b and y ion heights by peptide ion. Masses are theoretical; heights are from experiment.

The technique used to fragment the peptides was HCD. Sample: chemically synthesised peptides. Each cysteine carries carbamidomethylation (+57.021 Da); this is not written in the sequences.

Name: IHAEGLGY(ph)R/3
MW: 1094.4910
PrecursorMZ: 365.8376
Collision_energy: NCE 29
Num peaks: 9
175.119 160 y1
238.089 80 y3(2+)
251.150 240 b2
322.187 90 b3
418.149 150 y2
475.170 999 y3
508.251 250 b5
588.254 10 y4
645.276 10 y5

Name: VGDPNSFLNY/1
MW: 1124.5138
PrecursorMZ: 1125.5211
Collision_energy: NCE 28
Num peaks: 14
272.124 70 b3
296.124 80 y2
369.177 30 b4
409.208 40 y3
483.220 250 b5
556.277 40 y4
570.252 410 b6
643.309 30 y5
717.320 999 b7
830.404 859 b8
854.404 559 y7
944.447 270 b9
969.431 40 y8
1026.453 20 y9

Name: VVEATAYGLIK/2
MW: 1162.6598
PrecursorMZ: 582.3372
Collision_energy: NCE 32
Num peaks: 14
147.113 90 y1
199.144 879 b2
260.197 110 y2
328.187 180 b3
373.281 60 y3
383.229 20 y7(2+)
399.224 40 b4
430.302 270 y4
593.366 280 y5
664.403 220 y6
765.451 320 y7
836.488 430 y8
965.530 999 y9
1064.599 90 y10

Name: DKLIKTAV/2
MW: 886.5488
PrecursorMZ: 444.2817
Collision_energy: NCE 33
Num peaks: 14
118.086 364 y1
189.123 281 y2
244.129 645 b2
290.171 146 y3
350.224 52 b6(2+)
357.213 572 b3
385.742 104 b7(2+)
386.768 229 y7(2+)
418.266 999 y4
470.297 270 b4
531.350 708 y5
644.434 541 y6
699.440 62 b6
770.477 62 b7

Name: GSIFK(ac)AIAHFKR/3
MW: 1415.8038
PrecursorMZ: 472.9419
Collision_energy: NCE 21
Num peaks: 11
145.061 50 b2
175.119 20 y1
258.145 40 b3
329.693 20 y5(2+)
421.753 110 y7(2+)
506.806 260 y8(2+)
580.340 999 y9(2+)
587.341 20 y4
636.882 290 y10(2+)
658.378 20 y5
842.500 20 y7

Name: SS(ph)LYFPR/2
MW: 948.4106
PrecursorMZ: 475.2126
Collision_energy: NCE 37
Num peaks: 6
175.119 190 y1
255.038 20 b2
272.172 360 y2
419.240 549 y3
582.303 999 y4
695.388 90 y5

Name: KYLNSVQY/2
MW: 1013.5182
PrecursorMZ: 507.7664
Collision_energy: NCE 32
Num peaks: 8
182.081 999 y1
292.166 70 b2
310.140 210 y2
405.250 190 b3
519.293 130 b4
606.325 669 b5
705.393 559 b6
833.452 250 b7

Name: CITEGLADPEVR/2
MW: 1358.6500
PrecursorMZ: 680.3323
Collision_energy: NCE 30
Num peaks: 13
175.119 110 y1
274.122 380 b2
274.187 120 y2
375.170 190 b3
500.283 999 y4
504.212 30 b4
561.234 30 b5
615.310 160 y5
686.347 360 y6
799.431 150 y7
856.452 589 y8
985.495 260 y9
1086.543 899 y10

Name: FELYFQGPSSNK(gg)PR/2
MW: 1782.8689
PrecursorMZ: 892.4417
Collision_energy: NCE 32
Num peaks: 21
175.119 20 y1
272.172 140 y2
277.118 709 b2
390.202 390 b3
450.238 20 y7(2+)
478.749 20 y8(2+)
514.310 40 y3
542.778 10 y9(2+)
553.266 70 b4
616.313 20 y10(2+)
628.353 60 y4
697.844 10 y11(2+)
700.334 20 b5
715.385 60 y5
802.417 40 y6
899.469 450 y7
956.491 999 y8
1084.549 460 y9
1231.618 440 y10
1394.681 130 y11
1507.765 30 y12

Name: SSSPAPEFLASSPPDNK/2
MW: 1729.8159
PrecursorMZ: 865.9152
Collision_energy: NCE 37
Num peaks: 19
147.113 30 y1
175.071 20 b2
261.156 130 y2
262.103 10 b3
359.156 30 b4
376.183 20 y3
430.193 30 b5
473.235 140 y4
570.288 999 y5
651.322 40 y12(2+)
657.320 160 y6
744.352 150 y7
815.389 210 y8
928.473 90 y9
1075.542 110 y10
1204.584 30 y11
1301.637 150 y12
1372.674 20 y13
1469.727 10 y14

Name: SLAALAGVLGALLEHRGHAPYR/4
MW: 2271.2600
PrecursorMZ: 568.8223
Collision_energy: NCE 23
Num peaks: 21
201.123 200 b2
272.160 60 b3
343.198 40 b4
456.282 20 b5
492.932 10 y13(3+)
527.319 10 b6
530.627 20 y14(3+)
561.781 20 y9(2+)
582.657 130 y16(3+)
606.336 200 y17(3+)
618.323 10 y10(2+)
644.031 190 y18(3+)
667.710 270 y19(3+)
674.865 20 y11(2+)
691.389 999 y20(3+)
729.083 10 y21(3+)
738.895 110 y13(2+)
795.437 60 y14(2+)
844.971 20 y15(2+)
873.482 60 y16(2+)
909.000 40 y17(2+)

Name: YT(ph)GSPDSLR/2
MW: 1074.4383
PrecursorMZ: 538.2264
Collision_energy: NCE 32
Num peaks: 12
175.119 100 y1
288.203 30 y2
294.161 350 y5(2+)
337.677 50 y6(2+)
345.085 90 b2
375.235 330 y3
402.106 10 b3
490.262 90 y4
587.315 999 y5
674.347 310 y6
731.368 809 y7
912.382 40 y8